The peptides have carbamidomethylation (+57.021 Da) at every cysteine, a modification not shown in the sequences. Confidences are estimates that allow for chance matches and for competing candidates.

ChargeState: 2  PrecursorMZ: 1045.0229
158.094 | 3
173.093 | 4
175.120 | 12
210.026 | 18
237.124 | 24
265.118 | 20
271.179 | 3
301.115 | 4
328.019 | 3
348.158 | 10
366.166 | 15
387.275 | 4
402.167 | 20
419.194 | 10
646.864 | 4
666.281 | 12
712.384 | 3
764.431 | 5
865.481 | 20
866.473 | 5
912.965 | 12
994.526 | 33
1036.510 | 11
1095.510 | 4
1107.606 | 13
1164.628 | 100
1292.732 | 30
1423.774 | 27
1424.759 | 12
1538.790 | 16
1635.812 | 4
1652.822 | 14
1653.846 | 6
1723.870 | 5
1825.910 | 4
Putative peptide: TYTANDMKGIETFTEVLR
Estimated probability: 99%
Modified residues: none; Molecular formula: C91H145N23O31S; Calculated monoisotopic mass: 2088.0198 Da; Bond coverage: 13 of 17; Measured neutral mass: 2088.031 Da; Residues whose order the peaks leave open: T1-Y2, F13-E15, V16-L17
Identified fragments: 175.12 (y1); 387.28 (y3); 764.43 (y6); 865.48 (y7); 994.53 (y8); 1107.61 (y9); 1164.63 (y10); 1292.73 (y11); 646.86 (y11²⁺); 1423.77 (y12); 712.38 (y12²⁺); 1538.79 (y13); 1652.82 (y14); 1723.87 (y15); 912.97 (y16²⁺); 265.12 (b2); 366.17 (b3); 666.28 (b6); 1095.51 (b10); 158.09 (y1-NH3); 271.18 (y2-NH3); 1635.81 (y14-NH3); 348.16 (b3-H2O); 419.19 (b4-H2O); 237.12 (a2); 1036.51 (precursor-NH3²⁺); 173.09 (int. TA); 301.12 (int. AND)

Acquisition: Digested with trypsin. Instrument: Q Exactive HF (fragmentation by HCD).